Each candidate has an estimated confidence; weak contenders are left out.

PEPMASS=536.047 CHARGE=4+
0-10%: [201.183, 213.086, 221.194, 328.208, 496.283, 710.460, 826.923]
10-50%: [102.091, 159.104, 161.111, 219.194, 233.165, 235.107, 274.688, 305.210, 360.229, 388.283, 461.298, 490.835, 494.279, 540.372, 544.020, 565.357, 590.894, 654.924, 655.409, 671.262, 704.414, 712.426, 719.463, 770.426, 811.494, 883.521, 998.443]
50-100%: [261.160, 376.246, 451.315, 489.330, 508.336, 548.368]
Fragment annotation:
451.315 → y1
508.336 → y2
655.409 → y3
328.208 → y3++
770.426 → y4
883.521 → y5
826.923 → y12++
376.246 → b1
489.330 → b2
671.262 → PDSQQD internal
305.210 → cleaved tag
Interpretation: (itraq8)-AIPDSQQDVLDFGK(itraq8) - 0.99
Mods: an iTRAQ 8-plex tag on the N-terminus and an iTRAQ 8-plex tag on K14
Formula: C81[13C]14H153N23[15N]2O30
Calculated monoisotopic mass: 2140.1626 Da
Backbone bonds with an ion: 7 of 13
Protein's organism: Phaeodactylum tricornutum

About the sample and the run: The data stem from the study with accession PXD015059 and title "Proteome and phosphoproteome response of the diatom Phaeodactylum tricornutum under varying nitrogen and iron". In terms of species, the sample is from Phaeodactylum tricornutum. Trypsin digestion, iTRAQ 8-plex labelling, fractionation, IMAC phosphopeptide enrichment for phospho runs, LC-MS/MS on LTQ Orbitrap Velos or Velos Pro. The sample: material: cells. For digestion, trypsin was used. Analysis was carried out on LTQ Orbitrap Velos.